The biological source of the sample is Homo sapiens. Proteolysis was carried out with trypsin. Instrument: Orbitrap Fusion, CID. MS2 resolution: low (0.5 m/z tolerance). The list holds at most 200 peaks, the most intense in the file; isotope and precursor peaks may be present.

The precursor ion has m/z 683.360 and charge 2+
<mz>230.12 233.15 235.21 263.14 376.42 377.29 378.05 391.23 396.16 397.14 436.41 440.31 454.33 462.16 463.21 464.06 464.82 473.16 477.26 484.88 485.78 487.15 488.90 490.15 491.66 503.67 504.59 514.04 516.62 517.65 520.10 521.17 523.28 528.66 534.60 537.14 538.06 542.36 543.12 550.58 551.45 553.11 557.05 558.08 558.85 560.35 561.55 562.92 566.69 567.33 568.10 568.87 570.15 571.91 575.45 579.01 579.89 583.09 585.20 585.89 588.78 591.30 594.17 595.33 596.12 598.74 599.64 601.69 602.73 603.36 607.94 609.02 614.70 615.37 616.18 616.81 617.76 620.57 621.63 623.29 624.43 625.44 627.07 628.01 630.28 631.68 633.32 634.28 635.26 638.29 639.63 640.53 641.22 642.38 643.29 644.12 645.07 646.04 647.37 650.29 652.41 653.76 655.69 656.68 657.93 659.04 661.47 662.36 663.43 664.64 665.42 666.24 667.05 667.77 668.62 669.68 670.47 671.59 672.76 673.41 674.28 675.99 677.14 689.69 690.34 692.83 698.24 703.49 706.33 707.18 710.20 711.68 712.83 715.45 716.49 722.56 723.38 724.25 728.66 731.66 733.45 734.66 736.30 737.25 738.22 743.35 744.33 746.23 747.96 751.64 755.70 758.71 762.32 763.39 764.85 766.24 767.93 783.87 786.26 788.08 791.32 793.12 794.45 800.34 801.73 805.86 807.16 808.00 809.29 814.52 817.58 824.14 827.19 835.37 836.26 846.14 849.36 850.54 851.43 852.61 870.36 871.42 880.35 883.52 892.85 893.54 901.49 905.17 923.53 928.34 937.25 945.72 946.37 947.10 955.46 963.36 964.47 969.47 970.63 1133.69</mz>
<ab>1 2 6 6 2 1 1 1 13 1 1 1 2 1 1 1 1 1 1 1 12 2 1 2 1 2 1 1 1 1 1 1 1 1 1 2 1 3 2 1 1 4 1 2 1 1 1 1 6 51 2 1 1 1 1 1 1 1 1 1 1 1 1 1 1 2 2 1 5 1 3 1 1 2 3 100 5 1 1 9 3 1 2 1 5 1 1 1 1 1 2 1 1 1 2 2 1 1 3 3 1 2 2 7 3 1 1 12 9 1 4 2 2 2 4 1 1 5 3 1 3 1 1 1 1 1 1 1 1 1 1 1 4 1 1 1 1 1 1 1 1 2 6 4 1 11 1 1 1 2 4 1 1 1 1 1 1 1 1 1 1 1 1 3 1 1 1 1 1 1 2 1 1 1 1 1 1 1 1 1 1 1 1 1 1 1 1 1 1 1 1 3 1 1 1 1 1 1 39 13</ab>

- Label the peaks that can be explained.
  y2+ +VD (233.15); y3+ +Y (396.16); y5+ +GK(ac) (623.29); y6+ +L (736.30); b4+ (630.28); b5+ +L (743.35); b6+ +G (800.34); b7+ +K(ac) (970.63); b7++ (485.78); b8+ +Y (1133.69); b8++ (567.33); b9++ +V (616.81); y3+ isotope (397.14); y5+ isotope (624.43); b5+ isotope (744.33)

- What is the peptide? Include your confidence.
  (tmt)-DGDILGK(ac)YVD (prob. 0.99)

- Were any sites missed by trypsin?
  No missed sites.

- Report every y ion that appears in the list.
  y2, y3, y5 and y6.

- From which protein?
  10 kDa heat shock protein, mitochondrial (HSPE1, P61604), residues 93 to 102.

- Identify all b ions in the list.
  b4, b5, b6, b7, b8 and b9.